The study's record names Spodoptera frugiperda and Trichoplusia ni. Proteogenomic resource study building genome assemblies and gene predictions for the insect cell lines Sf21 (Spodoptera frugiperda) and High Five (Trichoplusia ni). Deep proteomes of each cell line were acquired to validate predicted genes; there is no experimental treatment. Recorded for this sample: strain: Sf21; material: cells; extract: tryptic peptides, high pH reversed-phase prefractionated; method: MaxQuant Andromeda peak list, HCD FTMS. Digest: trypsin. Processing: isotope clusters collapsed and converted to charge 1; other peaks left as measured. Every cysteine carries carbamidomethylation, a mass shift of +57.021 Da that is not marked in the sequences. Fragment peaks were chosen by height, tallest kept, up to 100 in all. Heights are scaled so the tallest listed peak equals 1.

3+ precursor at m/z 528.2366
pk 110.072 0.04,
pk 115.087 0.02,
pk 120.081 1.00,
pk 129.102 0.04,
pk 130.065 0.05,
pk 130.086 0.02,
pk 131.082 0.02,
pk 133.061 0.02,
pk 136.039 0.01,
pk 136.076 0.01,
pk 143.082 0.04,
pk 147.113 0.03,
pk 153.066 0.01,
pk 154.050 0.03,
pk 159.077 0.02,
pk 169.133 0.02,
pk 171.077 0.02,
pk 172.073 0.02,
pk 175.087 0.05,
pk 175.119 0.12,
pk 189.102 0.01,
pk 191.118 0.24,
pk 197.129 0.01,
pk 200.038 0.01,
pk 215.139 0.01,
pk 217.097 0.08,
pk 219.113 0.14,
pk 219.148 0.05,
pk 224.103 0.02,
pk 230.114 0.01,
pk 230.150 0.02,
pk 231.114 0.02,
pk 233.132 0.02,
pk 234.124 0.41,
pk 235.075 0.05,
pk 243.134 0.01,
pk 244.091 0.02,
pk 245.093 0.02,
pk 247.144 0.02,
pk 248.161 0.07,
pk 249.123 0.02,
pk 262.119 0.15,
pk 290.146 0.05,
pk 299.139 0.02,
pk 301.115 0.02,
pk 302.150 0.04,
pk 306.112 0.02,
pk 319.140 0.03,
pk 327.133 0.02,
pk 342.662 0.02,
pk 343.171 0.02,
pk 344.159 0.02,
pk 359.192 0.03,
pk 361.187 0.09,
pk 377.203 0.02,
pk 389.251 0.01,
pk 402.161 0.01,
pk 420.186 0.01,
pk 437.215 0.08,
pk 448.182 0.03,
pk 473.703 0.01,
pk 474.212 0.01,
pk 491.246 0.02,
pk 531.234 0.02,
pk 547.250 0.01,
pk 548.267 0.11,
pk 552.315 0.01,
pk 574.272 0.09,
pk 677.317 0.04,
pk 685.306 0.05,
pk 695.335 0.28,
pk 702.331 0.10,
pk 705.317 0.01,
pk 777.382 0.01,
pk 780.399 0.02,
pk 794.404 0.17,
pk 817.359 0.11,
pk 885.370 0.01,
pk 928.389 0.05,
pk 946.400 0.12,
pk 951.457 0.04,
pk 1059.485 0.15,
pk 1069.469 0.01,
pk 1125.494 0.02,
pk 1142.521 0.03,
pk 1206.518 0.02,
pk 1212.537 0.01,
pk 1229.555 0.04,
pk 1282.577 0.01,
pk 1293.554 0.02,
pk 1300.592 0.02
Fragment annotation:
y1	175.12
y3	437.22
y4	574.27
y5	702.33
y6	817.36
y7	946.40
y7++	473.70
y8	1059.49
y9	1206.52
b2	219.11
b3	290.15
b11	1293.55
y3-NH3	420.19
y5-NH3	685.31
y5-H2O++	342.66
y7-H2O	928.39
y9-CH4SO	1142.52
y10-CH4SO	1229.56
y11-CH4SO	1300.59
a2	191.12
int. AA-CO	115.09
int. AS-CO	131.08
int. AA	143.08
int. AS	159.08
int. LE-CO	215.14
int. AAS	230.11
int. SM[Oxidation]	235.08
int. LE	243.13
int. DQ	244.09
int. ASM[Oxidation]	306.11
imm. H	110.07
imm. F	120.08
Sequences that fit: {"FAASM[Oxidation]LEDQHFDR": "secure, 99%"}
Mods: oxidation on M5 | Elemental formula: C68H99N19O23S | Theoretical neutral mass: 1581.6882 Da | Mass error: -0.1 ppm | Backbone bonds with an ion: 11 of 12 | Order not shown by the fragments: F1-A2